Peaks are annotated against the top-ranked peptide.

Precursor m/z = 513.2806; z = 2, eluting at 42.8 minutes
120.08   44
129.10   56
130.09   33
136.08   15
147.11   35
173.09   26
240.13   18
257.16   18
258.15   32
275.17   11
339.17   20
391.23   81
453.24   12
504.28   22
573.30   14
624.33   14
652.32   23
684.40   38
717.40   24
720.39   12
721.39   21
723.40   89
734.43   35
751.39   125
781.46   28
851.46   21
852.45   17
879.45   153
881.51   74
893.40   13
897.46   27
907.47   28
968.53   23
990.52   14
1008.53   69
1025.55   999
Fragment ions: 147.11: y1, 275.17: y2, 734.43: y6, 968.53: y8, 652.32: b6, 751.39: b7, 879.45: b8, 129.10: y1-H2O, 130.09: y1-NH3, 257.16: y2-H2O, 258.15: y2-NH3, 717.40: y6-NH3, 624.33: a6, 723.40: a7, 851.46: a8, 504.28: parent-H2O 2+, 1025.55: parent, 120.08: F immonium
Ranking:
* GSFGRFVQK, probability 99%
Calculated mass: 1024.5454 Da; Error: +1.2 ppm; Backbone bonds with an ion: 5 of 8; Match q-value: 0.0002; Stretches of unproven order: S2-F3, G4-F6

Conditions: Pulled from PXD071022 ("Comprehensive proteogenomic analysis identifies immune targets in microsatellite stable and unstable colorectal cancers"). Organism of origin: Homo sapiens. Take into account that no protease digestion was applied to these peptides. Acquisition was done on Orbitrap Ascend.